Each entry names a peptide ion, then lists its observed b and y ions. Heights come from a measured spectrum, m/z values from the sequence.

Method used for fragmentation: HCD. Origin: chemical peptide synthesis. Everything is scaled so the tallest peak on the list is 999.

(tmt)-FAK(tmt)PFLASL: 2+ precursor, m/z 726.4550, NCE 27
219.13 [40] <y2> / 290.17 [10] <y3> / 377.24 [110] <b1> / 448.28 [60] <b2> / 451.80 [10] <b4²⁺> /
525.33 [80] <b5²⁺> / 581.87 [689] <b6²⁺> / 617.39 [999] <b7²⁺> / 647.38 [100] <y6> / 660.91 [549] <b8²⁺> /
805.53 [70] <b3> / 1004.63 [20] <y7> / 1075.67 [30] <y8>

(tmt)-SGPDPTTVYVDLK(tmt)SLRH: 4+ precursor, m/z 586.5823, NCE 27
156.08 [260] <y1> / 312.18 [10] <y2> / 374.22 [70] <b2> / 435.28 [20] <y5²⁺> / 453.94 [60] <y9³⁺> /
486.96 [30] <y10³⁺> / 491.82 [110] <y6²⁺> / 512.29 [30] <y4> / 520.64 [30] <y11³⁺> / 549.34 [230] <y7²⁺> /
586.68 [250] <y13³⁺> / 598.87 [420] <y8²⁺> / 676.38 [10] <y16³⁺> / 680.40 [999] <y9²⁺> / 729.94 [300] <y10²⁺> /
730.08 [80] <b16³⁺> / 780.46 [370] <y11²⁺> / 784.40 [60] <b6> / 830.98 [90] <y12²⁺> / 879.51 [20] <y13²⁺> /
885.45 [50] <b7> / 984.52 [20] <b8>

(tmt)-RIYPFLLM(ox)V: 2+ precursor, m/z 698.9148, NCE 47
265.12 [230] <y2> / 380.24 [989] <b4²⁺> / 386.27 [430] <b1> / 453.77 [999] <b5²⁺> / 499.36 [130] <b2> /
510.32 [320] <b6²⁺> / 662.42 [180] <b3> / 759.47 [140] <b4> / 906.54 [609] <b5> / 1019.62 [230] <b6>

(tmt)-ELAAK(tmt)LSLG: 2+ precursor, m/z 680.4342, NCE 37
359.21 [619] <b1> / 472.30 [390] <b2> / 486.32 [729] <b5²⁺> / 542.86 [599] <b6²⁺> / 543.33 [500] <b3> /
586.38 [999] <b7²⁺> / 614.37 [380] <b4> / 642.92 [579] <b8²⁺> / 746.50 [300] <y5> / 817.53 [490] <y6> /
888.57 [420] <y7> / 971.63 [110] <b5> / 1001.66 [440] <y8>

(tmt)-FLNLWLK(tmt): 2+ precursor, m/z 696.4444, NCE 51
376.28 [350] <y1> / 377.24 [999] <b1> / 489.36 [230] <y2> / 490.32 [480] <b2> / 604.37 [869] <b3> /
675.44 [70] <y3> / 717.45 [120] <b4> / 788.52 [20] <y4>

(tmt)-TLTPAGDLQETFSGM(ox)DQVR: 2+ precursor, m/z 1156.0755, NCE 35
175.12 [240] <y1> / 274.19 [40] <y2> / 331.22 [549] <b1> / 402.25 [579] <y3> / 444.30 [669] <b2> /
517.27 [100] <y4> / 545.35 [999] <b3> / 713.44 [110] <b5> / 721.33 [20] <y6> / 770.46 [50] <b6> /
808.36 [20] <y7> / 883.90 [20] <y16²⁺> / 885.49 [400] <b7> / 955.43 [30] <y8> / 998.57 [110] <b8> /
1056.48 [40] <y9> / 1126.63 [120] <b9> / 1185.52 [30] <y10> / 1255.67 [100] <b10> / 1356.72 [40] <b11> /
1426.66 [60] <y12> / 1503.79 [20] <b12> / 1590.82 [30] <b13> / 1598.71 [20] <y14> / 1766.80 [80] <y16>

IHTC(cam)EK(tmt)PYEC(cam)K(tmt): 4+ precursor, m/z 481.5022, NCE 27
251.15 [130] <b2> / 268.66 [120] <y2²⁺> / 321.14 [30] <b5²⁺> / 333.18 [10] <y3²⁺> / 333.51 [50] <b6³⁺> /
352.20 [20] <b3> / 365.87 [50] <b7³⁺> / 376.28 [280] <y1> / 420.22 [390] <b8³⁺> / 463.24 [230] <y5²⁺> /
499.77 [999] <b6²⁺> / 512.23 [30] <b4> / 536.31 [490] <y2> / 548.29 [80] <b7²⁺> / 629.83 [300] <b8²⁺> /
641.27 [10] <b5> / 665.35 [180] <y3> / 694.35 [90] <b9²⁺> / 828.41 [40] <y4> / 925.47 [20] <y5>

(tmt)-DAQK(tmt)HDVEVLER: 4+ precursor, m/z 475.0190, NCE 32
175.12 [110] <y1> / 304.16 [40] <y2> / 345.20 [60] <b1> / 346.87 [140] <b5³⁺> / 385.22 [999] <b6³⁺> /
416.23 [40] <b2> / 417.25 [150] <y3> / 418.24 [180] <b7³⁺> / 451.28 [549] <b4²⁺> / 451.93 [50] <y9³⁺> /
461.25 [280] <b8³⁺> / 494.28 [60] <b9³⁺> / 494.61 [50] <y10³⁺> / 498.76 [50] <y8²⁺> / 516.31 [220] <y4> /
518.29 [40] <y11³⁺> / 519.81 [120] <b5²⁺> / 544.29 [30] <b3> / 574.99 [20] <b11³⁺> / 577.32 [140] <b6²⁺> /
626.86 [20] <b7²⁺> / 645.36 [370] <y5> / 677.39 [30] <y9²⁺> / 691.38 [80] <b8²⁺> / 740.91 [20] <b9²⁺> /
741.42 [20] <y10²⁺> / 744.43 [190] <y6> / 859.45 [150] <y7> / 996.51 [20] <y8>

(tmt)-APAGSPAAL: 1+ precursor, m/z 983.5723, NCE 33
203.14 [30] <y2> / 274.18 [30] <y3> / 301.21 [959] <b1> / 371.23 [509] <y4> / 398.26 [100] <b2> /
458.26 [50] <y5> / 469.30 [280] <b3> / 515.28 [10] <y6> / 526.32 [360] <b4> / 586.32 [10] <y7> /
613.35 [999] <b5> / 683.37 [709] <y8> / 710.40 [20] <b6> / 781.44 [290] <b7> / 852.48 [280] <b8>

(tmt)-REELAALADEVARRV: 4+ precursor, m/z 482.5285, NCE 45
193.64 [170] <b1²⁺> / 251.17 [270] <y4²⁺> / 258.16 [70] <b2²⁺> / 274.19 [100] <y2> / 300.70 [180] <y5²⁺> /
322.68 [739] <b3²⁺> / 365.22 [599] <y6²⁺> / 379.22 [270] <b4²⁺> / 414.74 [649] <b5²⁺> / 450.26 [999] <b6²⁺> /
458.25 [140] <y8²⁺> / 506.80 [480] <b7²⁺> / 542.32 [150] <b8²⁺> / 550.31 [110] <y10²⁺> / 585.83 [100] <y11²⁺> /
599.84 [500] <b9²⁺> / 729.44 [60] <y6> / 757.44 [120] <b4> / 828.48 [230] <b5> / 899.51 [290] <b6>

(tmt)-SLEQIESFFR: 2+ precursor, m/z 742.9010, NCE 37
175.12 [769] <y1> / 317.20 [569] <b1> / 322.19 [120] <y2> / 430.29 [300] <b2> / 469.26 [80] <y3> /
556.29 [679] <y4> / 559.33 [609] <b3> / 685.33 [160] <y5> / 687.39 [999] <b4> / 798.41 [130] <y6> /
800.47 [440] <b5> / 926.47 [280] <y7> / 929.51 [470] <b6> / 1016.55 [320] <b7> / 1055.52 [220] <y8> /
1163.61 [100] <b8> / 1168.60 [210] <y9> / 1310.68 [190] <b9>

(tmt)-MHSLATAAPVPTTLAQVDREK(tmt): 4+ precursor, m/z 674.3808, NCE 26
293.15 [10] <b3²⁺> / 349.70 [40] <b4²⁺> / 376.28 [40] <y1> / 385.22 [80] <b5²⁺> / 435.74 [130] <b6²⁺> /
463.93 [20] <y10³⁺> / 471.26 [240] <b7²⁺> / 496.29 [170] <y11³⁺> / 498.27 [30] <b2> / 506.78 [320] <b8²⁺> /
529.31 [10] <y12³⁺> / 555.30 [40] <b9²⁺> / 561.66 [70] <y13³⁺> / 585.34 [40] <y14³⁺> / 604.84 [30] <b10²⁺> /
644.87 [30] <y9²⁺> / 653.36 [30] <b11²⁺> / 695.40 [40] <y10²⁺> / 698.39 [30] <b4> / 743.92 [579] <y11²⁺> /
769.42 [30] <b5> / 793.46 [50] <y12²⁺> / 841.99 [999] <y13²⁺> / 877.50 [160] <y14²⁺> / 913.02 [60] <y15²⁺> /
941.51 [50] <b7> / 963.55 [50] <y16²⁺> / 999.07 [30] <y17²⁺> / 1012.54 [110] <b8> / 1208.67 [20] <b10>

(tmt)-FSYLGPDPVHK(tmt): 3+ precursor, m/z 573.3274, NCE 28
257.17 [709] <y2²⁺> / 306.71 [30] <y3²⁺> / 355.23 [999] <y4²⁺> / 376.28 [370] <y1> / 377.24 [30] <b1> /
461.27 [140] <y6²⁺> / 464.27 [40] <b2> / 489.78 [180] <y7²⁺> / 513.33 [589] <y2> / 612.40 [80] <y3> /
627.33 [170] <b3> / 671.37 [30] <y10²⁺> / 671.85 [100] <b10²⁺> / 709.46 [170] <y4> / 740.42 [280] <b4> /
797.44 [290] <b5> / 1009.52 [659] <b7> / 1205.64 [120] <b9>